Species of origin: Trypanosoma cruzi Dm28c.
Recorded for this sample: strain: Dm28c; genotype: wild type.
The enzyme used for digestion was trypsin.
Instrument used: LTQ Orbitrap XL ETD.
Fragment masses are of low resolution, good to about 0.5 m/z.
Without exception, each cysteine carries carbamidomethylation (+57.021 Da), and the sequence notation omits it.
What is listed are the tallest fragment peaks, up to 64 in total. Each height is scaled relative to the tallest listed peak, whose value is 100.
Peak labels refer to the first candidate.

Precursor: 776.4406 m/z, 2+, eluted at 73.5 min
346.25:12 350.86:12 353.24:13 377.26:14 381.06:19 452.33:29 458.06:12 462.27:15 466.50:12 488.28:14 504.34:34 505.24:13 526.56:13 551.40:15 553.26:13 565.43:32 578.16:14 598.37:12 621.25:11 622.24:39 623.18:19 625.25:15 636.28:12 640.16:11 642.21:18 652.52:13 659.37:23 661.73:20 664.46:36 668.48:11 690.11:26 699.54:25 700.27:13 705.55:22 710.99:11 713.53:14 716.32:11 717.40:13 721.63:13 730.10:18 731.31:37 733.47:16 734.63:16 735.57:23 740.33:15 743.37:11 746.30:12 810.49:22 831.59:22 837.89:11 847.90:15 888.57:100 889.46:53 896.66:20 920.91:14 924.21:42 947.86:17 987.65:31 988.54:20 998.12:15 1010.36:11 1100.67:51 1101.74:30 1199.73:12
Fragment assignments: 353.24 = b4 | 452.33 = b5 | 504.34 = y4 | 505.24 = y4 M+1 | 565.43 = b6 | 664.46 = b7 | 721.63 = b8 | 831.59 = y7 | 888.57 = y8 | 889.46 = y8 M+1 | 987.65 = y9 | 988.54 = y9 M+1 | 1100.67 = y10 | 1101.74 = y10 M+1 | 1199.73 = y11
Possible identities:
* APIAVIVGDVLDDVR (prob. 99%)
Modifications: none
Monoisotopic mass: 1550.8668 Da
Mass error: -0.1 ppm
Intensity explained: 37%
Cleavages seen: 6 of 14
Stretches of unproven order: A1-A4, D9-L11, D12-R15